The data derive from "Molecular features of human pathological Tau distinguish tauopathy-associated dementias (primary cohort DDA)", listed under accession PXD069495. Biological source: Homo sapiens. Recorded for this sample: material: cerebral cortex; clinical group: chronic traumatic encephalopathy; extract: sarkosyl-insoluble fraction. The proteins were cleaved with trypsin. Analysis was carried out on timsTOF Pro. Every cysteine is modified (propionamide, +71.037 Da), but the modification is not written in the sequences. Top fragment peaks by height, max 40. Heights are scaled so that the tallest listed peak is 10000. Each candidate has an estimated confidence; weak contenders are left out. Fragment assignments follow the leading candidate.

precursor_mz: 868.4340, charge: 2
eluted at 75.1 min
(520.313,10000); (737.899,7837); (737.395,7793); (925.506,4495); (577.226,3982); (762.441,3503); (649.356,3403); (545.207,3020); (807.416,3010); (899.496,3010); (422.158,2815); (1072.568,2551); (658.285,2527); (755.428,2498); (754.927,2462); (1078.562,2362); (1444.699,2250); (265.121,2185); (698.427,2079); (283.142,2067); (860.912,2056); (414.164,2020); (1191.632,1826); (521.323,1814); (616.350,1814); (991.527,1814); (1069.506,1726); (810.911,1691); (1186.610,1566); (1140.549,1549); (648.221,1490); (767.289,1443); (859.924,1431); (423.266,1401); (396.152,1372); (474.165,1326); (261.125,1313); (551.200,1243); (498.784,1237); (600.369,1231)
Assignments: 807.42 [y7], 991.53 [y9 +AL], 1078.56 [y10 +S], 1191.63 [y11 +L], 737.40 [y14++ +PNA], 810.91 [y15++ +M(+15.99)], 474.17 [b4], 545.21 [b5 +A], 658.29 [b6 +L], 283.14 [internal PNA], 737.90 [y14++ M+1]
Hits:
* DM(+15.99)PNALSALSDLHAHK (90%)
PTMs: oxidation on M2; Formula: C73H118N22O25S; Theoretical neutral mass: 1734.8359 Da; Precursor mass error: +10.1 ppm; Matched intensity: 34%; Bond coverage: 7 of 15; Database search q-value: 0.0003; Protein match: Hemoglobin subunit alpha (HBA1, P69905); Species: Homo sapiens; Termini: one end was not made by the enzyme; Residues whose order the peaks leave open: P3-N4, A8-L9, S10-K16